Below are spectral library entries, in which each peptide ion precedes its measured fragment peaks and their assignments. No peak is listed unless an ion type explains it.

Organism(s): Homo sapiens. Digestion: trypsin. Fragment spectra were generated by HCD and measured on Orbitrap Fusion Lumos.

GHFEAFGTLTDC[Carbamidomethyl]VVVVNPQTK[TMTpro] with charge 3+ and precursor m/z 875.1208
120.080,21.0 "imm F"
195.087,18.6 "b2"
199.143,9.4 "int VV"
226.118,26.0 "int PQ"
305.214,10.4 "tag ion"
342.154,13.6 "b3"
389.242,21.9 "y4^2+"
415.185,9.4 "b8-H2O^2+"
451.319,92.8 "y1"
471.197,13.4 "b4"
542.233,17.6 "b5"
552.367,66.4 "y2"
663.397,15.4 "y3-NH3"
668.783,9.2 "b12^2+"
680.424,18.7 "y3"
689.302,37.7 "b6"
746.323,17.6 "b7"
759.465,11.1 "y4-H2O"
777.477,100.0 "y4"
819.373,12.0 "a8"
829.360,25.9 "b8-H2O"
847.370,19.2 "b8"
891.520,42.4 "y5"
942.441,23.7 "b9-H2O"
960.459,20.2 "b9"
1176.529,14.9 "b11"
1336.552,28.1 "b12"
1417.608,10.2 "b13-H2O"
1435.627,27.0 "b13"
1534.694,16.9 "b14"
Estimated confidence: 0.99

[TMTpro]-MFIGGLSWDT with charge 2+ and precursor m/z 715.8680
120.065,2.1 "y1"
120.080,2.0 "imm F"
143.118,2.0 "int IG-CO"
159.091,70.3 "imm W"
171.112,1.4 "int IG"
183.112,2.6 "int LS-H2O"
201.123,2.0 "int LS"
217.081,21.1 "y2-H2O"
228.134,2.3 "int IGG"
235.092,4.1 "y2"
240.134,3.0 "int GLS-H2O"
246.123,16.9 "int SW-CO"
256.107,3.4 "int SW-H2O"
258.144,2.4 "int GLS"
274.118,17.8 "int SW"
302.113,9.2 "int WD"
305.214,3.3 "tag ion"
315.166,2.8 "int GGLS"
389.145,7.3 "int SWD"
403.160,4.9 "y3-H2O"
408.260,6.3 "a1"
421.171,1.4 "y3"
436.255,31.9 "b1"
490.192,1.7 "y4-H2O"
555.328,8.3 "a2"
583.323,59.8 "b2"
668.412,9.0 "a3"
696.406,40.4 "b3"
753.427,26.7 "b4"
782.454,4.1 "a5"
810.448,100.0 "b5"
895.537,21.0 "a6"
923.532,33.0 "b6"
982.569,6.9 "a7"
992.553,35.6 "b7-H2O"
1010.563,28.2 "b7"
Estimated confidence: 0.99